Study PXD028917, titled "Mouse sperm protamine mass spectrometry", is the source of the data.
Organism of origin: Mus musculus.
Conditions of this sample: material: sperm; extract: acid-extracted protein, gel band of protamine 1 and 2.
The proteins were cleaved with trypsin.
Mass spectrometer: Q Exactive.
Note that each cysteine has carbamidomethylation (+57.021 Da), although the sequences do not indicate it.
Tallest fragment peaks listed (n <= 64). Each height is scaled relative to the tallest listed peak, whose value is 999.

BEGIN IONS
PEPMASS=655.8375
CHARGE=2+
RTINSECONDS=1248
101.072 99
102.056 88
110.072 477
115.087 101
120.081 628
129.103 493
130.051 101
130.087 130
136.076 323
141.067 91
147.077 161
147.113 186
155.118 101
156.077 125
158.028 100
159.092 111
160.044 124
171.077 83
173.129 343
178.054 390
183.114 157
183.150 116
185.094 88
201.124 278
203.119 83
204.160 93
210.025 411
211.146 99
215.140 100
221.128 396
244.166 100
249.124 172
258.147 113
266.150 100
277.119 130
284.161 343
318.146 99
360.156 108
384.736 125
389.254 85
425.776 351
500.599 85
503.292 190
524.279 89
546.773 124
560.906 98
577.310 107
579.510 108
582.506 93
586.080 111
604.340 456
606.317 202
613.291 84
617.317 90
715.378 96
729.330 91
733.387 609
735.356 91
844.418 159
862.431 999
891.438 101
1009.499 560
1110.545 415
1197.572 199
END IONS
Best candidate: LSTFEETNRTL, firm, 99%
Elemental formula: C56H91N15O21
Monoisotopic mass: 1309.6514 Da
Mass error: +6.9 ppm
Bond coverage: 8 of 10
Measured neutral mass: 1309.660 Da
Specificity: one end was not made by the enzyme
Fragment assignments:
y3	389.254
y4	503.292
y5	604.340
y6	733.387
y7	862.431
y8	1009.499
y9	1110.545
y10	1197.572
b2	201.124
y2-18	215.140
y6-18	715.378
y7-18	844.418
y9-18^2	546.773
b2-18	183.114
b3-18	284.161
a2	173.129
int. TF-28	221.128
int. TF	249.124
int. FE	277.119
Imm-E	102.056
Imm-F	120.081